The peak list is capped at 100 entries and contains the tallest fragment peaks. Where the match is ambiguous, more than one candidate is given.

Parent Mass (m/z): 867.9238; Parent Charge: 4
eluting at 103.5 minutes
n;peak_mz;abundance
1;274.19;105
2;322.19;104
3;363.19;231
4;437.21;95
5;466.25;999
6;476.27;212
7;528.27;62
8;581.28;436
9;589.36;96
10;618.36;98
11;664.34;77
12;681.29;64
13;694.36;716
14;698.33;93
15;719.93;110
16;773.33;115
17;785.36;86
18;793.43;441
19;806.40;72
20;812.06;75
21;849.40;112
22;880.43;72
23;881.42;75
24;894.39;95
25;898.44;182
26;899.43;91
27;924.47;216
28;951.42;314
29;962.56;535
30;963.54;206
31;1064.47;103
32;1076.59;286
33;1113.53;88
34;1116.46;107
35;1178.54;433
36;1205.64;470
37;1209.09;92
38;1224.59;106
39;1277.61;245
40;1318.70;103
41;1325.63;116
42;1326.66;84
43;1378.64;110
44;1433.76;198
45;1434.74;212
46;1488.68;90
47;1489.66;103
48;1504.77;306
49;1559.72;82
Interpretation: ALHDNFSIKEGLMTTIHAYTGDQMVLDGPHR at M+1
Confidence: 0.70
Also possible: n/a
Observed mass: 3467.666 Da (M+1 peak)
Fragment annotation: 466.25 (y4); 581.28 (y5); 694.36 (y6); 793.43 (y7); 924.47 (y8); 1224.59 (y11); 1325.63 (y12); 1488.68 (y13); 1559.72 (y14); 322.19 (b3); 437.21 (b4); 698.33 (b6); 785.36 (b7); 898.44 (b8); 681.29 (b6-NH3); 880.43 (b8-H2O); 881.42 (b8-NH3)

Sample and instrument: Organism: Streptococcus mutans serotype C. Recorded for this sample: material: cytoplasmic membrane; medium: Terleckyj defined medium; genotype: srtA deletion. For digestion, trypsin was used. Measured on Q Exactive HF.